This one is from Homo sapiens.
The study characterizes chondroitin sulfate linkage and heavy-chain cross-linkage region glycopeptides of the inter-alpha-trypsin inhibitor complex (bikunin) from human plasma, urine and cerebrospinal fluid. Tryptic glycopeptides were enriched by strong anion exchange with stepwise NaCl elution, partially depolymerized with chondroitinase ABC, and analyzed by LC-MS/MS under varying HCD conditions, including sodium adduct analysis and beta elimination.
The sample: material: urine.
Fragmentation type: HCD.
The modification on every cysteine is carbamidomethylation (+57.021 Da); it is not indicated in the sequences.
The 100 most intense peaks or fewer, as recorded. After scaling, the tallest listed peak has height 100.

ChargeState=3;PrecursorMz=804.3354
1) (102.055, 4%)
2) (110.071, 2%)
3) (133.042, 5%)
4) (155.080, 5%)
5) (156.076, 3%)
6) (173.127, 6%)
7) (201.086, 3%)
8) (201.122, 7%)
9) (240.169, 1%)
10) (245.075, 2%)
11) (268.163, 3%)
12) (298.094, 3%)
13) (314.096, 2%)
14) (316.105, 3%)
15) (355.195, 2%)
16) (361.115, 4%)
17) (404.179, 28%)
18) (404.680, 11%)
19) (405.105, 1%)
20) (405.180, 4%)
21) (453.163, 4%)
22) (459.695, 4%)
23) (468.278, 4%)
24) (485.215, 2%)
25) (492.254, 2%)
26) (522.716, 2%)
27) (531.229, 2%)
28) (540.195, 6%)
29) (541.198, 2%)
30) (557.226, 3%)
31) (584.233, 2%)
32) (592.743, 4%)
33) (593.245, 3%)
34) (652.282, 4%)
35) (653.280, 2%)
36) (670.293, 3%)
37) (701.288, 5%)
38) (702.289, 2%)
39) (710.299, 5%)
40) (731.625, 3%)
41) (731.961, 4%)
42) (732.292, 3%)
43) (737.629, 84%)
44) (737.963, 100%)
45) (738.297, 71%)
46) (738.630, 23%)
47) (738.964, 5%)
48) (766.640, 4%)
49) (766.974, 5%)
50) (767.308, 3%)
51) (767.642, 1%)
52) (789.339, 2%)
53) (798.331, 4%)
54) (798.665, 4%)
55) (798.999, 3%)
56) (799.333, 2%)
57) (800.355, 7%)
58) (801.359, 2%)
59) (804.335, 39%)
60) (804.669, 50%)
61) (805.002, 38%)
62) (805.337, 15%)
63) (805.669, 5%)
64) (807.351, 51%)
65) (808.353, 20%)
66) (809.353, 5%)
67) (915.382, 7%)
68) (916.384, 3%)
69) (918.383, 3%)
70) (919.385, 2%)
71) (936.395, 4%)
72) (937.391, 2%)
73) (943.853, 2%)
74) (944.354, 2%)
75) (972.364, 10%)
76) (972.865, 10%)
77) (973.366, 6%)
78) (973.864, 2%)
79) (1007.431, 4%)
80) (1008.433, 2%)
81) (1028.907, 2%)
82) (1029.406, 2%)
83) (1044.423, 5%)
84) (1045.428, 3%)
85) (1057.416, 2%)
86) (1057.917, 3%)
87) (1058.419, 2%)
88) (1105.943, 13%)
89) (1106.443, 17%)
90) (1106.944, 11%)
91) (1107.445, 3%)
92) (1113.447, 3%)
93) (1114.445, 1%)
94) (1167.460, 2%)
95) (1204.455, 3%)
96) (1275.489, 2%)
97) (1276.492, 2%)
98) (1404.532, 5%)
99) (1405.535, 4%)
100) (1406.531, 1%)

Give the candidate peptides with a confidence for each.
{"LSPGLGCTDVDECAEPGLSHCH": "99%"}

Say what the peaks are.
102.055 imm. E | 110.071 imm. H | 133.042 imm. C(cam) | 155.080 internal PG | 156.076 y1 | 173.127 a2 | 201.086 internal AE | 201.122 b2 | 245.075 internal DE | 268.163 internal PGL | 298.094 y2-H2O | 316.105 y2 | 355.195 b4 | 361.115 internal ECA | 404.179 y7++ | 404.680 y7++ isotope | 405.105 internal DEC | 405.180 y7++ 2nd isotope | 453.163 y3 | 459.695 y8-H2O++ | 468.278 b5 | 485.215 internal PGLGC | 492.254 internal PGLSH | 540.195 y4 | 541.198 y4 isotope | 584.233 y10++ | 652.282 internal PGLSHC | 653.280 internal PGLSHC isotope | 710.299 y6 | 737.629 y20+++ | 737.963 y20+++ isotope | 738.297 y20+++ 2nd isotope | 738.630 y20+++ 3rd isotope | 766.640 y21+++ | 766.974 y21+++ isotope | 767.308 y21+++ 2nd isotope | 767.642 y21+++ 3rd isotope | 789.339 y7-H2O | 798.331 precursor-H2O+++ | 798.665 precursor-H2O+++ isotope | 798.999 precursor-H2O+++ 2nd isotope | 799.333 precursor-H2O+++ 3rd isotope | 804.335 precursor+++ | 804.669 precursor+++ isotope | 805.002 precursor+++ 2nd isotope | 805.337 precursor+++ 3rd isotope | 807.351 y7 | 808.353 y7 isotope | 809.353 y7 2nd isotope | 918.383 y8-H2O | 919.385 y8-H2O isotope | 936.395 y8 | 937.391 y8 isotope | 943.853 y16++ | 944.354 y16++ isotope | 972.364 y17++ | 972.865 y17++ isotope | 973.366 y17++ 2nd isotope | 973.864 y17++ 3rd isotope | 1007.431 y9 | 1008.433 y9 isotope | 1028.907 y18++ | 1029.406 y18++ isotope | 1057.416 y19++ | 1057.917 y19++ isotope | 1058.419 y19++ 2nd isotope | 1105.943 y20++ | 1106.443 y20++ isotope | 1106.944 y20++ 2nd isotope | 1107.445 y20++ 3rd isotope | 1167.460 y10